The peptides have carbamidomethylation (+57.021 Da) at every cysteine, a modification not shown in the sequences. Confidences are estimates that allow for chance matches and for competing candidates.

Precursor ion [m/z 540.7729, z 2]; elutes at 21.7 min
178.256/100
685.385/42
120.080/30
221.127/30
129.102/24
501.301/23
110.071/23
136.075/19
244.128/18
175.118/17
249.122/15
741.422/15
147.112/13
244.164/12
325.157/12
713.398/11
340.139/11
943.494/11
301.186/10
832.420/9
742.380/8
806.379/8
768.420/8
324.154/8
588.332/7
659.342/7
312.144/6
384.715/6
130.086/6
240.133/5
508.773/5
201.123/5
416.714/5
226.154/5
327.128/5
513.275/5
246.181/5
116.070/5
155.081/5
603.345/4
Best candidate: TFM(+15.99)PSPGTVK (high)
Chemical formula: C48H77N11O15S
Precursor error: -0.8 ppm
Share of listed intensity explained: 41%
Backbone bonds with an ion: 6 of 9
Fragment matches: {"120.080": "Imm-F", "129.102": "y1-H2O", "130.086": "y1-NH3", "147.112": "y1", "221.127": "a2", "246.181": "y2", "249.122": "b2", "384.715": "y8-CH4SO^2", "416.714": "y8^2", "501.301": "y5", "508.773": "p-CH4SO^2", "588.332": "y6", "685.385": "y7", "768.420": "y8-CH4SO", "832.420": "y8"}

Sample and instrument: Protease for the digest: trypsin. The fragmentation method was HCD, and the measurements were made on Orbitrap Fusion Lumos.